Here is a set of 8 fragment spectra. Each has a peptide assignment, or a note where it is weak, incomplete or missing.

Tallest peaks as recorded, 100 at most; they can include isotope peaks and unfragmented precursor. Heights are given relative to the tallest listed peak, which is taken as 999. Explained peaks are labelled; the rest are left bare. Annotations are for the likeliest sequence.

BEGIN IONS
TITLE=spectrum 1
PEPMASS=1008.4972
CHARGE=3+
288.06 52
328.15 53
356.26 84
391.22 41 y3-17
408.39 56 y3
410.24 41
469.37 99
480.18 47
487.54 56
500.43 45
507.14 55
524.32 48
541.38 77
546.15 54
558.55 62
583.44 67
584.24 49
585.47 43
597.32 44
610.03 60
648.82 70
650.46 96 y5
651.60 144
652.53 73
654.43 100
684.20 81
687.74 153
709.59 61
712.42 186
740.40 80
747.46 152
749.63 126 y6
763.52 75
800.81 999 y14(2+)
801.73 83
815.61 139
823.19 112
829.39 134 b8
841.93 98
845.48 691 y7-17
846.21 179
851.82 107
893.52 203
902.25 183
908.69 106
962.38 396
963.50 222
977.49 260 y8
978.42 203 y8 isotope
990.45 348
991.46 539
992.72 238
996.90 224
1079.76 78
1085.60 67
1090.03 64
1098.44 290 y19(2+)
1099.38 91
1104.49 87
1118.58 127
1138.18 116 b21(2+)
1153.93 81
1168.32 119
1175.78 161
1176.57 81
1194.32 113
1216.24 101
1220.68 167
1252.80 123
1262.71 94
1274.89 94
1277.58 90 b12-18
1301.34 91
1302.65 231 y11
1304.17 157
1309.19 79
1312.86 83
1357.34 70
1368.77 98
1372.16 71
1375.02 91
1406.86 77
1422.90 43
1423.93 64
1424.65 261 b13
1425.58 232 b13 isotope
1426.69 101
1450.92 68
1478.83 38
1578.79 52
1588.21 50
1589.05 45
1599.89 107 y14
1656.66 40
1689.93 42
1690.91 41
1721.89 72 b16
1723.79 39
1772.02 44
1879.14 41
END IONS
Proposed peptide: DELAGVMIFSTMEPEAPDLDLVEIEQK[Label:2H(4)] [very likely]
Monoisotopic mass: 3022.4705 Da
Matched intensity: 32%
Backbone bonds with an ion: 7 of 26

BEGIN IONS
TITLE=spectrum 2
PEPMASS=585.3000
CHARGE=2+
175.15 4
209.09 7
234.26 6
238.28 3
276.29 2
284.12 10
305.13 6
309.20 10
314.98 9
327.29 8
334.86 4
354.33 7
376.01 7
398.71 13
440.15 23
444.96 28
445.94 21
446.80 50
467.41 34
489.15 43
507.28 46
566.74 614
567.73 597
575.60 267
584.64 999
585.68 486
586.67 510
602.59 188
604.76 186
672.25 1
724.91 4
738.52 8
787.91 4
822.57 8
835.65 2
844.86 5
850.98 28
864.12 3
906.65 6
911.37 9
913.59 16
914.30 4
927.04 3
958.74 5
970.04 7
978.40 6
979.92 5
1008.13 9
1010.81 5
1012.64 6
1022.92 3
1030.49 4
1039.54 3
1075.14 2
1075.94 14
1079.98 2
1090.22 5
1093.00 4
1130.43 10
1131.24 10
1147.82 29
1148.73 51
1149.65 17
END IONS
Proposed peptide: unidentified

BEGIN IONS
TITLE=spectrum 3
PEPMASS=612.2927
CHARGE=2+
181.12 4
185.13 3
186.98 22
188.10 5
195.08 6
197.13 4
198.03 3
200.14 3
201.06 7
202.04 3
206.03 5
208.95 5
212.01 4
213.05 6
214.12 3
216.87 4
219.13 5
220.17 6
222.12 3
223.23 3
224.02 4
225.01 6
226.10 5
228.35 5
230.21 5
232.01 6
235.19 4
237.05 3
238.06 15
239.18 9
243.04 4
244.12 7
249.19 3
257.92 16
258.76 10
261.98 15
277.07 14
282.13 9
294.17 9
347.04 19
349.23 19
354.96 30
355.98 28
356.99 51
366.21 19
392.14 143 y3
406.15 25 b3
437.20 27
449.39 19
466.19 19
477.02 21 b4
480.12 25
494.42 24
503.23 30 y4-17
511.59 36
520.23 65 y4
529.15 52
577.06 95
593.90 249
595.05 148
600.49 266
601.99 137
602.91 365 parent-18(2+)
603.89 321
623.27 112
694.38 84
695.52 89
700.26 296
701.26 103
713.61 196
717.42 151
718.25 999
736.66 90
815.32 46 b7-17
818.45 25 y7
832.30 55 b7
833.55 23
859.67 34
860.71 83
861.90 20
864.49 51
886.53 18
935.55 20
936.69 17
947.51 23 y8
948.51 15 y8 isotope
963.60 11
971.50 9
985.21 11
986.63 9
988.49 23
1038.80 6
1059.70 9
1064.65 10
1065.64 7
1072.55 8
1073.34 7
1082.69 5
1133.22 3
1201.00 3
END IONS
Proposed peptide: M[Oxidation]EEANIQPNR[Label:13C(6)] [toss-up]

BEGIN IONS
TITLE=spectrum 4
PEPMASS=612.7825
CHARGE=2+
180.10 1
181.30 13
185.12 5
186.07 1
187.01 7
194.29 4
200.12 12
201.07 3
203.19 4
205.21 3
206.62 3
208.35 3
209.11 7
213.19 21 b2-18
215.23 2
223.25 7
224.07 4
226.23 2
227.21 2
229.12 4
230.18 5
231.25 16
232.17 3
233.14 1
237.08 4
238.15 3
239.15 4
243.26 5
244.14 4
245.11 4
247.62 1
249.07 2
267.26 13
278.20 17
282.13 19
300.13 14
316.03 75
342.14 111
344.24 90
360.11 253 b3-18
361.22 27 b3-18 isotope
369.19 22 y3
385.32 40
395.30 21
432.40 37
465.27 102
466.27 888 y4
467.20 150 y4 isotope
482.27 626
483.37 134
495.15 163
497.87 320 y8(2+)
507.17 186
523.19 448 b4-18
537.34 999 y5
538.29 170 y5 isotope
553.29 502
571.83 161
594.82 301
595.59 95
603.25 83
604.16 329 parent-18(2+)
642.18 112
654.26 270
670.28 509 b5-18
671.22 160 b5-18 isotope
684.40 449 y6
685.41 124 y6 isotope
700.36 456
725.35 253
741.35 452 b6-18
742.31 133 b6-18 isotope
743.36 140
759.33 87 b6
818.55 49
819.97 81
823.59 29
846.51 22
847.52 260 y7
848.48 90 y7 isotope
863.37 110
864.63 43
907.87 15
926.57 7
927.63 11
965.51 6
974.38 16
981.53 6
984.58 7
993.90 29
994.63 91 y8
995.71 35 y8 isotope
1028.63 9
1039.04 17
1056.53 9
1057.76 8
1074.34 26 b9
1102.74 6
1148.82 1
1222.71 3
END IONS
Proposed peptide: ETM[Oxidation]YFAPSMK[Label:2H(4)] [near certain]
Monoisotopic mass: 1223.5504 Da
Matched intensity: 57%
Backbone bonds with an ion: 7 of 9

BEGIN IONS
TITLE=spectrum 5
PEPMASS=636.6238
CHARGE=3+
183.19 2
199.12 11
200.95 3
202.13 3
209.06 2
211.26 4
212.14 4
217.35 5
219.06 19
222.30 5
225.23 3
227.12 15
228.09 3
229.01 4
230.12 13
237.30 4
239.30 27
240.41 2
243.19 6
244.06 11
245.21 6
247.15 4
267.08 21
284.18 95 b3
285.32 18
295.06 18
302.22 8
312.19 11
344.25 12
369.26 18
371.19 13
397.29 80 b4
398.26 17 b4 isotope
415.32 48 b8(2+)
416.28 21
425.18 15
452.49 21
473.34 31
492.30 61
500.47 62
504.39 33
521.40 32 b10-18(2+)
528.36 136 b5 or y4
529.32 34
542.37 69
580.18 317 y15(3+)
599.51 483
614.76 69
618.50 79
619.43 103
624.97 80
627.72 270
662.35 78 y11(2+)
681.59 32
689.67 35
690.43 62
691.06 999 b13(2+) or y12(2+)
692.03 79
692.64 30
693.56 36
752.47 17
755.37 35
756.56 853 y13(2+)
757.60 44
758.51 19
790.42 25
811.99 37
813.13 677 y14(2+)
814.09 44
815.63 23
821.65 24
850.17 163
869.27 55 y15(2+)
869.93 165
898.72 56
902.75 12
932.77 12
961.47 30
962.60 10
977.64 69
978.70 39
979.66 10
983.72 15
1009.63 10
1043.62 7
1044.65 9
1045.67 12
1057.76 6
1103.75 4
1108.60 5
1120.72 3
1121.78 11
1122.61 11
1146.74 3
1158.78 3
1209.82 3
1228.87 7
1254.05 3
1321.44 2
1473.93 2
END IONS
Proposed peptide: GIIIMGEDDDSHPSEMR[Label:13C(6)] [near certain]
Monoisotopic mass: 1906.8496 Da
Matched intensity: 54%
Backbone bonds with an ion: 5 of 16

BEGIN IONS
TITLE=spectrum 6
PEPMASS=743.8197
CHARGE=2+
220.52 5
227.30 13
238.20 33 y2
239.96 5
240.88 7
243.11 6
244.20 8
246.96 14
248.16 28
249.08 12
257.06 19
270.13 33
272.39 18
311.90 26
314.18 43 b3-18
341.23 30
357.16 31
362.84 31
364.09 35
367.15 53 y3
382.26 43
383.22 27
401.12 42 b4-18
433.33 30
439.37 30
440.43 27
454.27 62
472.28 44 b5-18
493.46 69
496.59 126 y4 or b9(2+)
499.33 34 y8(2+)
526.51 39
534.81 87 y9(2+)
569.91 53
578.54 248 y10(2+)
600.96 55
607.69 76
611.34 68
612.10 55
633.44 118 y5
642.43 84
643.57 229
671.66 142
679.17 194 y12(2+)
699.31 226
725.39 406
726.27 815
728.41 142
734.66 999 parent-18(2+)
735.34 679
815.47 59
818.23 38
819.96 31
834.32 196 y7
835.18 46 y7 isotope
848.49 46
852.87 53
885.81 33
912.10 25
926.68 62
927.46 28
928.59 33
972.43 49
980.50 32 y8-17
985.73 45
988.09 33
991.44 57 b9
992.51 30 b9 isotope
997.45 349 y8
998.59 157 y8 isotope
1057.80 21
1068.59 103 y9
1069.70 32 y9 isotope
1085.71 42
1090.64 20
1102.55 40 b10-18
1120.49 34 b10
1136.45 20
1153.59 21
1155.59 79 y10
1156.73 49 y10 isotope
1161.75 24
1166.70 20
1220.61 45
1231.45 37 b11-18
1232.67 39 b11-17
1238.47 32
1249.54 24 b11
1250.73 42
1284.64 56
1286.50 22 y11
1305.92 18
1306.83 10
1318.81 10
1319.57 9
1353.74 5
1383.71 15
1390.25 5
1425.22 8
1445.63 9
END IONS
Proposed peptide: EAMSAYNSHEEGR[Label:13C(6)] [near certain]
Monoisotopic mass: 1485.6250 Da
Matched intensity: 42%
Backbone bonds with an ion: 10 of 12

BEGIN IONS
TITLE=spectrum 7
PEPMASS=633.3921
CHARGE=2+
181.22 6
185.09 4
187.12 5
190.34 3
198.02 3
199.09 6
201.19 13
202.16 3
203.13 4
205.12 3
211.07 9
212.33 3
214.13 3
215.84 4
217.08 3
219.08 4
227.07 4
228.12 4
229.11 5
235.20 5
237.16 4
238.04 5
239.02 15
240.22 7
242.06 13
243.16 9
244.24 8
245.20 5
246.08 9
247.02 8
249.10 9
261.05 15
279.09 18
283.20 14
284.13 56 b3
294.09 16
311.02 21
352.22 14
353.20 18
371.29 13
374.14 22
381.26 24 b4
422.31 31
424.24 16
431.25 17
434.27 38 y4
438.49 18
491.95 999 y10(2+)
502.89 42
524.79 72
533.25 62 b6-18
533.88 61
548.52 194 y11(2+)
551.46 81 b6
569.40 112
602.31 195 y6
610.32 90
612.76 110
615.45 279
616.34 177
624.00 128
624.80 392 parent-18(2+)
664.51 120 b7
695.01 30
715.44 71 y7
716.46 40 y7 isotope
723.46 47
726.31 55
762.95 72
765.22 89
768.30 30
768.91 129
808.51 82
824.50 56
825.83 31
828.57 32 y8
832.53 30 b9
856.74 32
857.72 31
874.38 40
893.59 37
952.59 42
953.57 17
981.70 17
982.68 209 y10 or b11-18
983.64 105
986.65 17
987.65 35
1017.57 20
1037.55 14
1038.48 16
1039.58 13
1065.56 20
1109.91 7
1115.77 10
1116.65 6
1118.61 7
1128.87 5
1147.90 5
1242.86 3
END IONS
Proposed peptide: GLLPGLLPAPADK[Label:2H(4)] [near certain]
Monoisotopic mass: 1264.7693 Da
Matched intensity: 49%
Backbone bonds with an ion: 7 of 12

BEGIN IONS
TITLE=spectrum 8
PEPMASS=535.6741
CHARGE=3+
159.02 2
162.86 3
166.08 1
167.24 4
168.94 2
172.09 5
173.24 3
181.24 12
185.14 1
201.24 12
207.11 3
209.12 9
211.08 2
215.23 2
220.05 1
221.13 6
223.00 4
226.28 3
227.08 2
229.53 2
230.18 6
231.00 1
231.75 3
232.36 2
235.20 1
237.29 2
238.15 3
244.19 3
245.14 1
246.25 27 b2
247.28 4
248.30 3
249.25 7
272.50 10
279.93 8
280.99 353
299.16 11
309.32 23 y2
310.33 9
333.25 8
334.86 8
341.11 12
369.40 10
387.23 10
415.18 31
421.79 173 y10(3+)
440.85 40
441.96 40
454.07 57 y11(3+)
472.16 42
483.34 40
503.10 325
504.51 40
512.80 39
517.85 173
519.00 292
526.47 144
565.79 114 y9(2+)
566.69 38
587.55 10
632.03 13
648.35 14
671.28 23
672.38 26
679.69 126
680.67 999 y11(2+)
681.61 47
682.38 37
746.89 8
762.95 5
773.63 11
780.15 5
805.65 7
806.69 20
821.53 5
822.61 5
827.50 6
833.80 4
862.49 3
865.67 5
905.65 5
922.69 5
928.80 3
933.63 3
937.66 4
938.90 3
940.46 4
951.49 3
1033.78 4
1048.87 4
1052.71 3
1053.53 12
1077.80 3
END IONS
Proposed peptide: IK[Label:2H(4)]PK[Label:2H(4)]PQK[Label:2H(4)]PTHEQR[Label:13C(6)] [near certain]
Monoisotopic mass: 1604.0007 Da
Matched intensity: 38%
Backbone bonds with an ion: 4 of 12

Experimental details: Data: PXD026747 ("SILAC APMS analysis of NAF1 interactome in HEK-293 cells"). The sample is from Homo sapiens. Affinity purification of GFP-tagged H/ACA RNP proteins (NAF1, NHP2, GAR1) from inducible HEK293 cells with SILAC labelling against control cells without the tagged protein. The aim is to map the interactome and the assembly intermediates of box H/ACA RNPs. Digestion was done with trypsin. What were the spectra measured on? LTQ Orbitrap Elite. Fragment m/z values are accurate only to about 0.5.